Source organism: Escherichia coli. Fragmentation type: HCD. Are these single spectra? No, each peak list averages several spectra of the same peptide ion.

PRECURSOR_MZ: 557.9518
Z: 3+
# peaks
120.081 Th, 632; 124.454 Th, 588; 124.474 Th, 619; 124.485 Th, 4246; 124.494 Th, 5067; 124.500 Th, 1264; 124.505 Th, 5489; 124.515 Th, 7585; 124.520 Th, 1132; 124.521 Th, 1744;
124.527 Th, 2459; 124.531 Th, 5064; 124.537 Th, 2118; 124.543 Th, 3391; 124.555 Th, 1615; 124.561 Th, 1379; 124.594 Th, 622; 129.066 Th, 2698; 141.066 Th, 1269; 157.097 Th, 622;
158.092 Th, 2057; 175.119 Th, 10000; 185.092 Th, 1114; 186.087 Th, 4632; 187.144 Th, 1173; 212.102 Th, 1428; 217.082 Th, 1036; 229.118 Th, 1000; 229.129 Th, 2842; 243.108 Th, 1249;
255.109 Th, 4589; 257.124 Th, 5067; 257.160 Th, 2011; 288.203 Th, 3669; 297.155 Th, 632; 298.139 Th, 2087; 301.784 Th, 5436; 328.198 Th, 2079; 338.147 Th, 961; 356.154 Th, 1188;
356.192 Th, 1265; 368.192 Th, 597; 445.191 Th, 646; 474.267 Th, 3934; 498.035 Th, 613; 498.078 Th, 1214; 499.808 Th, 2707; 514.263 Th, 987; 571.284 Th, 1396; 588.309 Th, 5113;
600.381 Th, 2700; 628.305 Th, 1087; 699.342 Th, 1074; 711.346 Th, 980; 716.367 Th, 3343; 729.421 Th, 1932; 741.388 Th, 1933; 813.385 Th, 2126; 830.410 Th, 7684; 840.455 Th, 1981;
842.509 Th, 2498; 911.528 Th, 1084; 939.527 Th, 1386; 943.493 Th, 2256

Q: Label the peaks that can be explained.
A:
175.119	y1 +R
288.203	y2 +L
474.267	y4 +GE
588.309	y5 +N
716.367	y6 +Q
943.493	y8 +VN(me)
129.066	b2 +AG
186.087	b3 +G
257.124	b4 +A
356.192	b5 +V
628.305	b8 +GNT
571.284	y5-17
699.342	y6-17
514.263	y9-17^2+
711.346	b9-18
158.092	a3
229.129	a4
328.198	a5

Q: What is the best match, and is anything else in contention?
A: {"AGGAVGNTTVN(me)QNGELR": 0.99}

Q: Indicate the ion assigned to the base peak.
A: That's y1 at m/z 175.119, in other words the last residue (R), charge 1+.

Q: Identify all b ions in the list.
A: b2, b3, b4, b5 and b8.

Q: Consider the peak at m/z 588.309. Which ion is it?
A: Peak m/z 588.309 -> y5: the last 5 residues (NGELR), charge 1+.